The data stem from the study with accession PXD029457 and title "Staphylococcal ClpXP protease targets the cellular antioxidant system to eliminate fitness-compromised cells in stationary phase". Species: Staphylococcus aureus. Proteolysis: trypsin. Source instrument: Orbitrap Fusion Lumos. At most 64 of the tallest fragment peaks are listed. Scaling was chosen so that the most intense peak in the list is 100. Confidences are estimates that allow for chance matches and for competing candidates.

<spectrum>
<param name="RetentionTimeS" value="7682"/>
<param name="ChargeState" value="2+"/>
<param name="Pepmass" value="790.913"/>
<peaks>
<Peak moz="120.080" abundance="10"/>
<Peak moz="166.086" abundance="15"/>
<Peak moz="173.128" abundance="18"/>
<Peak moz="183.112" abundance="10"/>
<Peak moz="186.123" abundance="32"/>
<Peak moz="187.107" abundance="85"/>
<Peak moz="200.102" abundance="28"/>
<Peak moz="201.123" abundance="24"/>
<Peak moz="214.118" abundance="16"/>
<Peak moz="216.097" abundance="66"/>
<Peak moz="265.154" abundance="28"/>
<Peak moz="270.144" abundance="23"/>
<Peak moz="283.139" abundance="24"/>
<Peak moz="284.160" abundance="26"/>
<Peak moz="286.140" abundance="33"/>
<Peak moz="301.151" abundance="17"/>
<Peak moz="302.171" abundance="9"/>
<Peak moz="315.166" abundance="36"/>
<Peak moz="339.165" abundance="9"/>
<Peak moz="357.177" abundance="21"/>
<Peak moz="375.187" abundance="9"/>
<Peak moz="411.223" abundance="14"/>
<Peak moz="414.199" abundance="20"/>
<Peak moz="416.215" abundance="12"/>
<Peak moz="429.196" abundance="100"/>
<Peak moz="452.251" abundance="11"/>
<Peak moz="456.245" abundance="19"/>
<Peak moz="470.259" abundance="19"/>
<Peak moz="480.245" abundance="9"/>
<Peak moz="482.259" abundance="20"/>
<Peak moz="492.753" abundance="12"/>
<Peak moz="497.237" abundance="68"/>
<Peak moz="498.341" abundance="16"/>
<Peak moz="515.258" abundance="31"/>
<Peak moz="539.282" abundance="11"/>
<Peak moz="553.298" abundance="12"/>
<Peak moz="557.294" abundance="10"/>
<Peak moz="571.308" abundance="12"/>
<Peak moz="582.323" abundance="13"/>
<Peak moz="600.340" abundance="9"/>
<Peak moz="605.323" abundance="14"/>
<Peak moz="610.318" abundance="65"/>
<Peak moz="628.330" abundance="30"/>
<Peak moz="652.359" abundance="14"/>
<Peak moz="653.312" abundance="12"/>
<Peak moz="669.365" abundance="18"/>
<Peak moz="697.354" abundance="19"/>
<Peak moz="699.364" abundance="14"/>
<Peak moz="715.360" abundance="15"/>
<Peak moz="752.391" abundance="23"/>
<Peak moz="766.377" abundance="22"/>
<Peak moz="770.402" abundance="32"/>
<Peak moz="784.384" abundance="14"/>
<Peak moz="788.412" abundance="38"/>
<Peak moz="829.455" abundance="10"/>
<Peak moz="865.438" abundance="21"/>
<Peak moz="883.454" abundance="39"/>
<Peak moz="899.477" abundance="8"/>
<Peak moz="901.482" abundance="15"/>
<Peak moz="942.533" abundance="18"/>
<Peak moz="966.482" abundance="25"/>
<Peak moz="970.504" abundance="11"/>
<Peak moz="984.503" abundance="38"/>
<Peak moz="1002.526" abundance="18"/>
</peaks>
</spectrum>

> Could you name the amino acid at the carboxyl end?
Phenylalanine (F)

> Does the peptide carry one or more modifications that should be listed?
None.

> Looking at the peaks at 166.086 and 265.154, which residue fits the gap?
Gap of 99.068 observed, consistent with residue mass 99.068 for valine (V).

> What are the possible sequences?
DVAQTISSVTVTNVF (99%)

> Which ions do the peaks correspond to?
- imm. F, 120.080
- y1+, 166.086
- a2+, 187.107
- y2+, 265.154
- int(AQT-H2O), 283.139
- int(TIS-H2O), 284.160
- b3+, 286.140
- int(AQT), 301.151
- int(TIS), 302.171
- int(VTN), 315.166
- int(SSVT), 375.187
- b4+, 414.199
- int(TVTN), 416.215
- y4+, 480.245
- b5-H2O+, 497.237
- b6-H2O+, 610.318
- b6+, 628.330
- b7-H2O+, 697.354
- b7+, 715.360
- b8-H2O+, 784.384
- b9-H2O+, 883.454
- b10-H2O+, 984.503

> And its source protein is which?
Global transcriptional regulator CodY (codY, P63843), residues 26 to 40.

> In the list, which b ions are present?
b3, b4, b6 and b7.